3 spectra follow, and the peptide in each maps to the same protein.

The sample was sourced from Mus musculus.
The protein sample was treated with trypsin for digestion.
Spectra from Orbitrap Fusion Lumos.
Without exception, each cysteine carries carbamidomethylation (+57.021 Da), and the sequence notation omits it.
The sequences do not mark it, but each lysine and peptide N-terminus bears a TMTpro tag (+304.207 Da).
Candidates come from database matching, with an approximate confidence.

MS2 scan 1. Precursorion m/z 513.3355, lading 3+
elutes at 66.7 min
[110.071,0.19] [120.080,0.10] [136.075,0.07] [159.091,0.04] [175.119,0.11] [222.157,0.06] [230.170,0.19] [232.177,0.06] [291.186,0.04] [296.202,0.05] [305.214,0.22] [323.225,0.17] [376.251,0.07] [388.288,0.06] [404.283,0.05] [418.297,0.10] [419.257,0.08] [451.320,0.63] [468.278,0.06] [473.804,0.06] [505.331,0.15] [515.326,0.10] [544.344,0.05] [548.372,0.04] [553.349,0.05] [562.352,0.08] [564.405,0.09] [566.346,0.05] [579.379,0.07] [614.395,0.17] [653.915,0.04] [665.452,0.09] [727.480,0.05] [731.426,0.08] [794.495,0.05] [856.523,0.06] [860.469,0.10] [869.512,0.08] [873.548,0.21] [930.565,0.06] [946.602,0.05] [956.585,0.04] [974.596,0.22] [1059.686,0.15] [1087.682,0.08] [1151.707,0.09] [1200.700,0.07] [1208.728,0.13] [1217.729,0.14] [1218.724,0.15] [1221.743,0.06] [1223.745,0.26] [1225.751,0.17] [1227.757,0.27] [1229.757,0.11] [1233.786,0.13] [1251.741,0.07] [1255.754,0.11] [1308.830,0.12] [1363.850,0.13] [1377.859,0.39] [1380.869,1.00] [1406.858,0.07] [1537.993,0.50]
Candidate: RAVLETIK, high, 95%
Peak labels:
mz,ion
305.214,cleaved tag
451.320,y1
515.326,b2-NH3
544.344,b7²⁺
564.405,y2
614.395,b3-NH3
665.452,y3
727.480,b4-NH3
794.495,y4
856.523,b5-NH3
873.548,b5
946.602,a6
956.585,b6-H2O
974.596,b6
1059.686,a7
1087.682,b7
1537.993,precursor

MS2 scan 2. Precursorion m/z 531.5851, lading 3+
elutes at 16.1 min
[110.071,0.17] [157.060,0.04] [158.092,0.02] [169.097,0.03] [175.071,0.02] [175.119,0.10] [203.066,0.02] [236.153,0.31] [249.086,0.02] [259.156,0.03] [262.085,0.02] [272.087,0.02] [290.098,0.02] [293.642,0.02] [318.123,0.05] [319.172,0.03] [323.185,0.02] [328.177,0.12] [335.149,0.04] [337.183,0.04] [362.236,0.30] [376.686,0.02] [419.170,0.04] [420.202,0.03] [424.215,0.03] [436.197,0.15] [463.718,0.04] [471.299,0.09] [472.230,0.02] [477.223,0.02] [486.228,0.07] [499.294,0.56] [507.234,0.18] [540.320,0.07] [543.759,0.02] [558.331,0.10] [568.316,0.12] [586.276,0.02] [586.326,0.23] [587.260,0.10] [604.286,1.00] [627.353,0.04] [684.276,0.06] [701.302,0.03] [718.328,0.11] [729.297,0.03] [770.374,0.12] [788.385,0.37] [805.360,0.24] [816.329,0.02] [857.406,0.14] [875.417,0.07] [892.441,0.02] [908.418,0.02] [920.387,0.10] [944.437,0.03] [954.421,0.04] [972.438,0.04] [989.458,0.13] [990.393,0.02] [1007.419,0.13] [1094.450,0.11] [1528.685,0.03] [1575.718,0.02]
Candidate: GHSSDSNPATCR, very high, 99%
Peak labels:
mz,ion
110.071,Imm-H
157.060,internal-SS-H2O
158.092,y1-NH3
169.097,internal-PA
175.071,internal-SS
175.119,y1
203.066,internal-SD
262.085,internal-TC
272.087,internal-SSD-H2O
290.098,internal-SSD
293.642,y5-H2O²⁺
318.123,y2-NH3
328.177,b4-H2O²⁺
335.149,y2
337.183,b4²⁺
362.236,b1
419.170,y3-NH3
436.197,y3
471.299,a2
486.228,b7-H2O²⁺
499.294,b2
507.234,y4
543.759,b8²⁺
558.331,a3
568.316,b3-H2O
586.276,y5-H2O
586.326,b3
587.260,y5-NH3
604.286,y5
701.302,y6-NH3
718.328,y6
770.374,b5-H2O
788.385,b5
805.360,y7
857.406,b6-H2O
875.417,b6
920.387,y8
972.438,b7-NH3
989.458,b7
990.393,y9-NH3
1007.419,y9
1094.450,y10

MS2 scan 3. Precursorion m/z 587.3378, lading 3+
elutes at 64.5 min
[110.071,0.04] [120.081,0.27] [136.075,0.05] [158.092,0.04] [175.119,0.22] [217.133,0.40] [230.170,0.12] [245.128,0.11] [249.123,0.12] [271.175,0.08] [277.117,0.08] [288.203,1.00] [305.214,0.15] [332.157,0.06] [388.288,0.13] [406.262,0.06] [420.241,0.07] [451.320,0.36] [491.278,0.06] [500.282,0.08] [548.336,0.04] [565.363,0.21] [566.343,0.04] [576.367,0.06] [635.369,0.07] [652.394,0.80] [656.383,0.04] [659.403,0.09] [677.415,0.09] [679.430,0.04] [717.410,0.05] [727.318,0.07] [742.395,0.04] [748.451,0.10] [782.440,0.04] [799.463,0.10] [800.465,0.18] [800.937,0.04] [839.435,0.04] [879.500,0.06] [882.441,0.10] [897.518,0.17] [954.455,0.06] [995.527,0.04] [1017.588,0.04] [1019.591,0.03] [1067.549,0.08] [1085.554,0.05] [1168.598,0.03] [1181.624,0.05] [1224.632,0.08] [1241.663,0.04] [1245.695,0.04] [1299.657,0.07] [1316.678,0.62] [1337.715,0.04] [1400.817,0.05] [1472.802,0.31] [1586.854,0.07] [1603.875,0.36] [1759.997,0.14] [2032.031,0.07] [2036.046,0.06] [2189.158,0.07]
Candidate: TLGTAINERPDLR, very high, 99%
Peak labels:
mz,ion
158.092,y1-NH3
175.119,y1
271.175,y2-NH3
288.203,y2
305.214,cleaved tag
406.262,b1
500.282,y4
576.367,b3
656.383,y5
659.403,b4-H2O
677.415,b4
748.451,b5
882.441,y7-NH3
995.527,y8-NH3
1224.632,y11-NH3
1241.663,y11
1337.715,y12-NH3
1472.802,b11
1759.997,precursor

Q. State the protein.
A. RRP12-like protein (Rrp12, Q6P5B0).

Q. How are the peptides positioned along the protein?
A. GHSSDSNPATCR (21-32), TLGTAINERPDLR (647-659), RAVLETIK (712-719).

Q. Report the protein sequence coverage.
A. Together they cover 33 out of 1295 residues (3%).